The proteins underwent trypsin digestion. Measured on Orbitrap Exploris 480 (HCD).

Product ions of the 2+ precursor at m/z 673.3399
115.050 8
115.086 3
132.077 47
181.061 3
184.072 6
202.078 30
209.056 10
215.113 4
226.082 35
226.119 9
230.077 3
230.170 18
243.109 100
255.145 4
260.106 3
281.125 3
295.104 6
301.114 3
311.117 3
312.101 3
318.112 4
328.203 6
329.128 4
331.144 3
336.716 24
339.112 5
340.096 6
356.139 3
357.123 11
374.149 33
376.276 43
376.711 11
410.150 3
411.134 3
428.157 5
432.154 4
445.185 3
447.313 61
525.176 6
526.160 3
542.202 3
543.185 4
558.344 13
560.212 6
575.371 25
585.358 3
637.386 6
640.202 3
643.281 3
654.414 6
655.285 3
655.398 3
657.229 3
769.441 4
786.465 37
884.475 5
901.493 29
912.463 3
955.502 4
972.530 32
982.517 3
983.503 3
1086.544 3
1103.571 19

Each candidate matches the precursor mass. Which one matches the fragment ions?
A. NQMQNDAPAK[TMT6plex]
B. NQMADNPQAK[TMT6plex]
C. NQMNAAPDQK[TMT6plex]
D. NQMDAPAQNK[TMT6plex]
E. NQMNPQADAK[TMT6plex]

Chosen: B (NQMADNPQAK[TMT6plex]). Counting the matched b and y ions gives 6 for A, 11 for B, 5 for C, 7 for D and 6 for E.

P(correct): 99%
Fragment ions: a(2)+ (215.113) | b(2)-NH3+ (226.082) | internal-PQ (226.119) | internal-DN (230.077) | tag ion (230.170) | b(2)+ (243.109) | internal-QM (260.106) | internal-ADN (301.114) | internal-MAD (318.112) | internal-QMA (331.144) | b(3)-H2O+ (356.139) | b(3)-NH3+ (357.123) | b(3)+ (374.149) | y(1)+ (376.276) | b(4)-NH3+ (428.157) | internal-MADN (432.154) | b(4)+ (445.185) | y(2)+ (447.313) | b(5)-H2O+ (542.202) | b(5)-NH3+ (543.185) | y(3)-NH3+ (558.344) | b(5)+ (560.212) | y(3)+ (575.371) | y(4)-H2O+ (654.414) | y(4)-NH3+ (655.398) | b(6)-NH3+ (657.229) | y(5)-NH3+ (769.441) | y(5)+ (786.465) | y(6)-NH3+ (884.475) | y(6)+ (901.493) | y(7)-NH3+ (955.502) | y(7)+ (972.530) | y(8)-NH3+ (1086.544) | y(8)+ (1103.571)